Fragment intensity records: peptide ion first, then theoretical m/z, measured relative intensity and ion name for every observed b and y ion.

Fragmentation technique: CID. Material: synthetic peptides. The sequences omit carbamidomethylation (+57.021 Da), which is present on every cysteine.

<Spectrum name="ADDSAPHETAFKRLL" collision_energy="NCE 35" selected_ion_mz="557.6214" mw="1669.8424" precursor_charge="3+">
<mz>187.0713 302.0983 389.1303 412.1645 424.7713 460.1674 489.2926 498.2069 529.3820 606.3484 641.8669 676.4504 685.3830 694.2791 713.8391 742.8964 770.3812 800.4099 823.3217 848.5353</mz>
<rel_int>0.050 0.040 0.040 0.050 0.080 0.070 0.070 0.020 0.030 1.000 0.280 0.020 0.390 0.020 0.020 0.930 0.080 0.180 0.020 0.030</rel_int>
<annotation>"b2" "b3" "b4" "b8^2+" "y7^2+" "b5" "y8^2+" "b10^2+" "y4" "y10^2+" "y11^2+" "y5" "y12^2+" "b7" "b13^2+" "y13^2+" "b14^2+" "y14^2+" "b8" "y7"</annotation>
</Spectrum>

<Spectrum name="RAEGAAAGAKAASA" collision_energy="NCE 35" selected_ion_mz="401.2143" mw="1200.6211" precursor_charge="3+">
<mz>177.0870 259.6503 278.6455 288.1610 314.1641 319.1612 323.6796 342.6748 357.1881 359.1981 378.1934 442.2408 447.2562 477.7594 485.2467 487.7487 513.2780 518.2933 556.2838 575.3148 627.3209 646.3519 684.3423 755.3795</mz>
<rel_int>0.100 0.030 0.180 0.340 0.750 0.020 0.970 0.280 0.040 0.020 0.150 0.040 0.180 0.040 0.040 0.010 0.380 0.190 1.000 0.580 0.240 0.060 0.040 0.030</rel_int>
<annotation>"y2" "y6^2+" "b6^2+" "y7^2+" "b7^2+" "y4" "y8^2+" "b8^2+" "b3" "y9^2+" "b9^2+" "b10^2+" "y5" "b11^2+" "b5" "y12^2+" "b12^2+" "y6" "b6" "y7" "b7" "y8" "b8" "b9"</annotation>
</Spectrum>

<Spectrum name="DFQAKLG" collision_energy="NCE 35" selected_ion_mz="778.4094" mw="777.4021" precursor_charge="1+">
<mz>263.1026 317.2183 388.2554 391.1612 462.1983 516.3140 590.2933 663.3824 703.3774</mz>
<rel_int>0.030 0.050 0.050 0.200 0.520 0.020 0.230 0.160 1.000</rel_int>
<annotation>"b2" "y3" "y4" "b3" "b4" "y5" "b5" "y6" "b6"</annotation>
</Spectrum>

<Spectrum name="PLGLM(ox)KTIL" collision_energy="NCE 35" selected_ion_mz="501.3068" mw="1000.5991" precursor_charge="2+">
<mz>211.1441 245.1860 268.1656 328.6936 346.2336 379.2175 381.2496 396.2384 435.7595 452.7804 474.3286 528.2850 621.3640 656.3800 734.4481 757.4277 791.4695 870.5117 904.5536</mz>
<rel_int>0.234 0.104 0.078 0.091 0.026 0.195 0.182 0.039 1.000 0.143 0.182 0.351 0.208 0.377 0.065 0.260 0.987 0.286 0.117</rel_int>
<annotation>"b2" "y2" "b3" "b6^2+" "y3" "b7^2+" "b4" "y7^2+" "b8^2+" "y8^2+" "y4" "b5" "y5" "b6" "y6" "b7" "y7" "b8" "y8"</annotation>
</Spectrum>

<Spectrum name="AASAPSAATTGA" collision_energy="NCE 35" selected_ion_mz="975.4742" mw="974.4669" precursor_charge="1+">
<mz>349.1718 398.2034 420.2089 485.2354 491.2460 556.2725 627.3097 675.3308 728.3574 746.3679 829.4050 833.4000 886.4265 904.4371</mz>
<rel_int>0.020 0.010 0.010 0.090 0.050 0.130 0.200 1.000 0.210 0.250 0.360 0.260 0.530 0.070</rel_int>
<annotation>"y4" "b5" "y5" "b6" "y6" "b7" "b8" "y8" "b9" "y9" "b10" "y10" "b11" "y11"</annotation>
</Spectrum>

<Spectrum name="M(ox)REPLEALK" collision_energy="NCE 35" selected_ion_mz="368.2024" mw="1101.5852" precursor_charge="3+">
<mz>147.1128 217.0968 230.6419 260.1969 265.6232 304.1438 322.1653 331.2340 335.7103 386.6866 422.2051 433.1864 460.2766 478.7471 530.2391 573.3607 643.3232 670.4134</mz>
<rel_int>0.060 0.040 0.040 0.250 0.250 0.010 0.370 0.300 0.110 0.230 0.280 0.100 1.000 0.050 0.250 0.040 0.060 0.030</rel_int>
<annotation>"y1" "b3^2+" "y4^2+" "y2" "b4^2+" "b2" "b5^2+" "y3" "y6^2+" "b6^2+" "b7^2+" "b3" "y4" "b8^2+" "b4" "y5" "b5" "y6"</annotation>
</Spectrum>

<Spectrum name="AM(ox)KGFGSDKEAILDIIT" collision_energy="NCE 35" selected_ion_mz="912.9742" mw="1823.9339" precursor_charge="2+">
<mz>551.2646 569.7635 574.3447 608.2861 626.3055 682.8476 687.4287 695.3181 739.8905 740.3610 796.9031 803.9380 810.3451 853.4451 938.4400 1015.6034 1067.4827 1138.5198 1251.6038 1274.6838 1364.6879 1478.7737 1479.7148</mz>
<rel_int>0.020 0.010 0.010 0.010 0.050 0.120 0.020 0.020 0.050 0.250 0.830 0.030 0.060 1.000 0.020 0.030 0.020 0.040 0.130 0.020 0.070 0.020 0.030</rel_int>
<annotation>"b5" "b11^2+" "y5" "b6" "b12^2+" "b13^2+" "y6" "b7" "y14^2+" "b14^2+" "b15^2+" "y15^2+" "b8" "b16^2+" "b9" "y9" "b10" "b11" "b12" "y12" "b13" "y14" "b14"</annotation>
</Spectrum>

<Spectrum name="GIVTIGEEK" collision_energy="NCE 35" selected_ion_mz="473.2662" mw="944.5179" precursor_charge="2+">
<mz>147.1128 171.1128 270.1812 276.1554 371.2289 388.2134 405.1980 444.7555 462.2195 484.3130 541.3344 575.3035 670.3770 676.3512 775.4196 799.4196</mz>
<rel_int>0.020 0.320 0.300 0.050 0.200 0.810 0.080 0.030 0.570 0.110 0.060 0.250 0.030 0.900 1.000 0.030</rel_int>
<annotation>"y1" "b2" "b3" "y2" "b4" "y7^2+" "y3" "y8^2+" "y4" "b5" "b6" "y5" "b7" "y6" "y7" "b8"</annotation>
</Spectrum>